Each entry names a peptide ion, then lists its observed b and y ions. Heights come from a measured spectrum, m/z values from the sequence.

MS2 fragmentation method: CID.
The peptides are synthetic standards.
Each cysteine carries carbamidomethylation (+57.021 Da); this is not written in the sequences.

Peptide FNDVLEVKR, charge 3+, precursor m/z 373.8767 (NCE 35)
429.756,100 <y7^2+>
486.777,49 <y8^2+>
322.708,21 <y5^2+>
262.119,16 <b2>
201.645,12 <y3^2+>
531.325,6 <y4>
644.409,4 <y5>
402.282,3 <y3>
303.214,3 <y2>
266.166,3 <y4^2+>
175.119,2 <y1>
476.214,1 <b4>
718.341,1 <b6>
589.298,1 <b5>
743.477,1 <y6>
372.242,1 <y6^2+>
377.146,1 <b3>
152.111,1 <y2^2+>
858.504,1 <y7>
473.256,1 <b8^2+>

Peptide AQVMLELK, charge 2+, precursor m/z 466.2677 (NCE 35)
732.432,100 <y6>
633.364,41 <y5>
200.103,39 <b2>
299.171,15 <b3>
502.324,7 <y4>
430.212,6 <b4>
430.749,6 <y7^2+>
260.197,6 <y2>
389.239,5 <y3>
672.339,5 <b6>
785.423,3 <b7>
543.296,3 <b5>
147.113,1 <y1>
366.720,1 <y6^2+>
860.491,1 <y7>
317.186,1 <y5^2+>

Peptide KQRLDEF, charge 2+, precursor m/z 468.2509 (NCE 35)
807.400,100 <y6>
641.373,84 <b5>
385.711,75 <b6^2+>
321.190,29 <b5^2+>
679.341,26 <y5>
166.086,18 <y1>
770.416,15 <b6>
295.129,11 <y2>
526.346,9 <b4>
413.262,8 <b3>
523.240,3 <y4>
410.156,2 <y3>
404.203,2 <y6^2+>
257.161,2 <b2>
263.677,2 <b4^2+>
340.174,1 <y5^2+>

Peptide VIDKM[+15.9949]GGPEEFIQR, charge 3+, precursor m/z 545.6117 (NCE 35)
711.838,100 <y12^2+>
768.380,11 <y13^2+>
563.330,8 <y4>
536.753,8 <b10^2+>
416.262,7 <y3>
213.160,6 <b2>
459.738,6 <y7^2+>
692.373,6 <y5>
654.324,5 <y11^2+>
730.858,4 <b13^2+>
610.287,4 <b11^2+>
717.360,4 <b7>
472.231,3 <b9^2+>
303.178,3 <y2>
666.829,2 <b12^2+>
590.277,1 <y10^2+>
328.187,1 <b3>
821.415,1 <y6>
175.119,1 <y1>
918.468,1 <y7>
282.169,1 <y4^2+>
603.317,1 <b5>
943.455,1 <b9>
359.184,1 <b7^2+>
660.339,1 <b6>
1072.498,1 <b10>
456.282,1 <b4>
488.248,1 <y8^2+>
516.759,1 <y9^2+>
407.710,1 <b8^2+>
1032.511,1 <y9>
411.211,1 <y6^2+>
1219.566,1 <b11>
1179.546,1 <y10>
975.489,1 <y8>
814.413,1 <b8>
302.162,1 <b5^2+>
208.634,1 <y3^2+>
1332.650,1 <b12>

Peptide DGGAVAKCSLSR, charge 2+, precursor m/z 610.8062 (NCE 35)
553.293,100 <y11^2+>
821.430,90 <y7>
622.298,45 <y5>
750.393,44 <y6>
301.114,29 <b4>
230.077,21 <b3>
920.498,20 <y8>
460.753,18 <y8^2+>
462.267,12 <y4>
524.782,11 <y10^2+>
400.183,9 <b5>
471.220,6 <b6>
496.271,6 <y9^2+>
375.235,5 <y3>
375.700,5 <y6^2+>
411.219,5 <y7^2+>
759.345,4 <b8>
959.461,3 <b10>
1046.494,2 <b11>
262.151,2 <y2>
599.315,2 <b7>
991.535,2 <y9>
846.377,2 <b9>
173.056,1 <b2>
175.119,1 <y1>
523.750,1 <b11^2+>
1048.557,1 <y10>
1105.578,1 <y11>

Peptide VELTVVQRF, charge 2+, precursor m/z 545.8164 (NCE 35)
463.277,100 <b8^2+>
862.515,80 <y7>
749.430,74 <y6>
229.118,58 <b2>
648.383,56 <y5>
450.246,55 <y3>
322.187,30 <y2>
443.250,28 <b4>
342.202,28 <b3>
431.761,27 <y7^2+>
641.387,14 <b6>
769.445,10 <b7>
925.547,9 <b8>
496.282,8 <y8^2+>
549.314,5 <y4>
166.086,3 <y1>
991.557,2 <y8>
324.695,2 <y5^2+>
375.219,1 <y6^2+>
542.318,1 <b5>

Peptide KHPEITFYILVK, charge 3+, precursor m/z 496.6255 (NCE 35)
635.413,100 <y5>
611.858,87 <y10^2+>
782.481,71 <y6>
391.744,68 <y6^2+>
671.382,56 <b11^2+>
353.698,54 <b6^2+>
472.349,49 <y4>
442.268,47 <y7^2+>
605.341,47 <b5>
621.848,43 <b10^2+>
680.387,40 <y11^2+>
427.232,37 <b7^2+>
359.265,24 <y3>
883.529,22 <y7>
303.174,20 <b5^2+>
565.306,20 <b9^2+>
147.113,17 <y1>
706.388,17 <b6>
266.161,16 <b2>
246.181,15 <y2>
508.764,10 <b8^2+>
318.210,8 <y5^2+>
563.331,7 <y9^2+>
492.257,6 <b4>
363.214,5 <b3>
853.457,5 <b7>
236.678,4 <y4^2+>
182.111,3 <b3^2+>
996.613,3 <y8>
1016.520,1 <b8>
1129.604,1 <b9>
180.136,1 <y3^2+>
1125.655,1 <y9>

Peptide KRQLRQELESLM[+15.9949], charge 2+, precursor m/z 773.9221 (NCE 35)
691.399,100 <b11^2+>
591.341,95 <b9^2+>
682.447,39 <b5>
709.875,24 <y11^2+>
470.278,22 <b7^2+>
634.857,11 <b10^2+>
608.296,10 <y5>
939.548,9 <b7>
526.346,8 <b4>
526.820,8 <b8^2+>
1262.641,7 <y10>
405.756,7 <b6^2+>
810.506,6 <b6>
285.203,4 <b2>
865.397,3 <y7>
1134.582,3 <y9>
1181.675,3 <b9>
279.137,3 <y2>
413.262,2 <b3>
1418.742,2 <y11>
1021.498,2 <y8>
366.169,2 <y3>
1381.791,2 <b11>
737.339,1 <y6>
1052.632,1 <b8>
631.824,1 <y10^2+>
495.212,1 <y4>
1268.707,1 <b10>

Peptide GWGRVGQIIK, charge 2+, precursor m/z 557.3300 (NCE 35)
854.463,100 <b8>
967.547,89 <b9>
741.379,30 <b7>
260.197,18 <y2>
427.735,18 <b8^2+>
870.552,13 <y8>
457.231,12 <b4>
528.819,9 <y9^2+>
435.780,9 <y8^2+>
657.429,8 <y6>
373.281,7 <y3>
244.108,6 <b2>
484.277,5 <b9^2+>
613.320,4 <b6>
371.193,4 <b7^2+>
501.340,3 <y4>
407.269,1 <y7^2+>
813.531,1 <y7>
301.130,1 <b3>
329.218,1 <y6^2+>
307.164,1 <b6^2+>

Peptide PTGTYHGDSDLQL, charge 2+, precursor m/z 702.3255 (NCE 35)
636.778,100 <b12^2+>
1144.491,31 <b11>
1031.406,13 <b10>
572.749,12 <b11^2+>
657.299,11 <b6>
516.207,11 <b10^2+>
829.348,9 <b8>
884.411,5 <y8>
916.380,5 <b9>
1205.543,4 <y11>
260.160,4 <y2>
747.352,4 <y7>
1047.474,2 <y9>
373.245,2 <y3>
520.240,2 <b5>
488.271,2 <y4>
357.177,2 <b4>
1272.549,1 <b12>
714.321,1 <b7>
575.304,1 <y5>
1306.591,1 <y12>
1148.522,1 <y10>
653.799,1 <y12^2+>
458.693,1 <b9^2+>
524.241,1 <y9^2+>
690.330,1 <y6>
256.129,1 <b3>
415.177,1 <b8^2+>
199.108,1 <b2>
329.153,1 <b6^2+>
603.275,1 <y11^2+>

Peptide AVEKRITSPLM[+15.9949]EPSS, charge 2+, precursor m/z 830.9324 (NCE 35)
776.349,100 <y7>
686.369,80 <b12^2+>
1371.730,60 <b12>
885.515,46 <b8>
863.382,37 <y8>
1095.652,35 <b10>
681.358,35 <y12^2+>
1242.688,33 <b11>
778.411,32 <b14^2+>
290.135,28 <y3>
745.880,20 <y13^2+>
697.436,19 <b6>
734.895,18 <b13^2+>
584.352,16 <b5>
1233.614,12 <y11>
621.847,11 <b11^2+>
566.213,10 <y5>
964.429,8 <y9>
1077.513,7 <y10>
419.177,6 <y4>
548.330,4 <b10^2+>
795.414,4 <y14^2+>
982.568,3 <b9>
679.297,2 <y6>
1361.709,2 <y12>
1490.752,1 <y13>
300.155,1 <b3>
443.261,1 <b8^2+>
428.250,1 <b4>
617.311,1 <y11^2+>

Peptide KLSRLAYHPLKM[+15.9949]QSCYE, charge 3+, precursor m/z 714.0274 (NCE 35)
586.260,100 <y9^2+>
969.563,91 <b8>
485.285,85 <b8^2+>
485.319,85 <b4>
471.154,46 <y3>
915.479,44 <b15^2+>
1171.512,37 <y9>
791.948,27 <b13^2+>
997.011,26 <b16^2+>
311.124,23 <y2>
1006.490,22 <y16^2+>
590.353,22 <b10^2+>
835.464,20 <b14^2+>
654.401,17 <b11^2+>
654.789,17 <y10^2+>
833.280,16 <y6>
961.375,16 <y7>
832.504,16 <b7>
533.811,12 <b9^2+>
949.948,10 <y15^2+>
558.186,8 <y4>
736.321,8 <y11^2+>
906.432,8 <y14^2+>
669.441,6 <b6>
1074.459,4 <y8>
828.381,4 <y13^2+>
481.191,3 <y7^2+>
416.756,3 <b7^2+>
1179.700,2 <b10>
242.186,1 <b2>
335.224,1 <b6^2+>
329.218,1 <b3>
1308.571,1 <y10>
1066.616,1 <b9>
243.163,1 <b4^2+>

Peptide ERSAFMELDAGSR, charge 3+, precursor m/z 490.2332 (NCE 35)
505.237,100 <y5>
482.731,75 <b8^2+>
319.172,56 <y3>
540.245,53 <b9^2+>
575.763,48 <b10^2+>
426.189,44 <b7^2+>
390.210,41 <y4>
618.321,27 <y6>
851.372,25 <b7>
309.664,18 <y6^2+>
591.289,14 <b5>
604.274,13 <b11^2+>
722.329,11 <b6>
361.668,11 <b6^2+>
747.363,9 <y7>
374.185,6 <y7^2+>
444.220,6 <b4>
439.705,6 <y8^2+>
262.151,6 <y2>
513.240,5 <y9^2+>
592.274,5 <y11^2+>
175.119,4 <y1>
253.122,4 <y5^2+>
647.790,4 <b12^2+>
670.325,2 <y12^2+>
286.151,2 <b2>
548.758,2 <y10^2+>
373.183,2 <b3>
964.456,1 <b8>
296.148,1 <b5^2+>
187.095,1 <b3^2+>
1079.483,1 <b9>
878.404,1 <y8>
160.090,1 <y3^2+>
195.608,1 <y4^2+>

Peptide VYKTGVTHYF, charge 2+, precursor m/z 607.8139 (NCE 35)
824.394,100 <y7>
525.274,84 <b9^2+>
476.748,80 <y8^2+>
558.280,49 <y9^2+>
952.489,47 <y8>
723.346,43 <y6>
886.478,41 <b8>
567.256,32 <y4>
329.150,29 <y2>
443.743,25 <b8^2+>
492.282,25 <b4>
648.372,21 <b6>
263.139,16 <b2>
466.208,14 <y3>
549.303,12 <b5>
391.234,11 <b3>
749.419,8 <b7>
666.325,7 <y5>
1115.552,3 <y9>
1049.542,2 <b9>
412.701,2 <y7^2+>
275.155,1 <b5^2+>
375.213,1 <b7^2+>
362.177,1 <y6^2+>